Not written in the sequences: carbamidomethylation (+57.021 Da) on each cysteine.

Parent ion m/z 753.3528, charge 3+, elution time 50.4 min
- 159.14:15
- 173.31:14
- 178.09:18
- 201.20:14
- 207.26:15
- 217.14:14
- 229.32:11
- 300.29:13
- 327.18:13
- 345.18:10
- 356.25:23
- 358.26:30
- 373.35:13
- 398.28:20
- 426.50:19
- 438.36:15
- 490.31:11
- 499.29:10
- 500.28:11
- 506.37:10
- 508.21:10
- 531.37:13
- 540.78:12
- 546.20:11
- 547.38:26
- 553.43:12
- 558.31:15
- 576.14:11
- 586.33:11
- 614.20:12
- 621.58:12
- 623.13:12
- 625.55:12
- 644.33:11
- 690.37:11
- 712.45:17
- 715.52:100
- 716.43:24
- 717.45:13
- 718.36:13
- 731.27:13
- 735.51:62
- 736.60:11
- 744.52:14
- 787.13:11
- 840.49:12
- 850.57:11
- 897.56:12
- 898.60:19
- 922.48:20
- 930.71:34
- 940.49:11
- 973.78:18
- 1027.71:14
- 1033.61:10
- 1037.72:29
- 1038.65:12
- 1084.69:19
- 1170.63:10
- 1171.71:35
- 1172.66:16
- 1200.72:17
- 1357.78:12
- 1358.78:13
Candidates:
#1 SIVIHADADDYQTNPAGNSGGR [high]
PTMs: none
Theoretical neutral mass: 2257.0360 Da
Intensity explained: 34%
Backbone bonds with an ion: 10 of 21
Measured neutral mass: 2257.037 Da
Labelled peaks:
y5 490.31
y6 547.38
y8 715.52
y10 930.71
b2 201.20
b3 300.29
b6 621.58
b9 922.48
b10 1037.72
b11 1200.72
b21-H2O^2+ 1033.61
a2 173.31
y4-H2O or y8^2+ 358.26
y8 iso1 716.43
b10 iso1 1038.65

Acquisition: Proteolysis: trypsin. The fragmentation method was HCD. Low-resolution MS/MS; allow 0.5 m/z on fragment masses.